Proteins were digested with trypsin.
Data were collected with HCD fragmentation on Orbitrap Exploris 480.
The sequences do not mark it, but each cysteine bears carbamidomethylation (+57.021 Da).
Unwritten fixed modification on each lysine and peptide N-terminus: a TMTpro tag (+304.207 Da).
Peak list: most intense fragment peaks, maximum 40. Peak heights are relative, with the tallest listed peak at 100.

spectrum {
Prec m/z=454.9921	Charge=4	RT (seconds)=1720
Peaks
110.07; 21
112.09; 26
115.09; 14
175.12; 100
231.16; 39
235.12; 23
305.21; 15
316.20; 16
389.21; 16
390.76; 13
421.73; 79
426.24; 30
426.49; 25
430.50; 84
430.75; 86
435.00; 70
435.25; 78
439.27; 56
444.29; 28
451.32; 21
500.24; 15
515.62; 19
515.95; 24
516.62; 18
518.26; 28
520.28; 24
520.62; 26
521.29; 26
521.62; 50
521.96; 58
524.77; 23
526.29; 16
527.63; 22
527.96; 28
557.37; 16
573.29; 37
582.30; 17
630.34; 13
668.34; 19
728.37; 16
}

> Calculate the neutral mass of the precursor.
1815.939 Da, i.e. (m/z − 1.00728) × 4.

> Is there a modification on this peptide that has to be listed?
Yes - phosphorylation on S5.

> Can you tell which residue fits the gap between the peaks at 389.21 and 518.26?
Between the peaks lies a gap of 129.05, matching glutamate (E), for which the residue mass is 129.04.

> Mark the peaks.
| m/z | ion |
|---|---|
| 110.07 | imm. H |
| 112.09 | imm. R-NH3 |
| 175.12 | y1 |
| 231.16 | b1^2 |
| 305.21 | intact tag |
| 389.21 | y3 |
| 421.73 | y7^2 |
| 430.50 | parent-H3PO4^4 |
| 430.75 | parent-H3PO4^4+i |
| 439.27 | b5-H3PO4^2 |
| 500.24 | y4-H2O |
| 518.26 | y4 |
| 524.77 | y9-H3PO4^2 |
| 557.37 | b2-NH3 |
| 573.29 | y10-H3PO4^2 |
| 668.34 | internal PAREVD |
| 728.37 | y6-NH3 |

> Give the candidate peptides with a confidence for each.
RIPHS(+79.97)PAREVDR
Confidence in the match: 99%

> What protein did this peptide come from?
Liprin-alpha-1 (PPFIA1, Q13136), residues 704 to 715.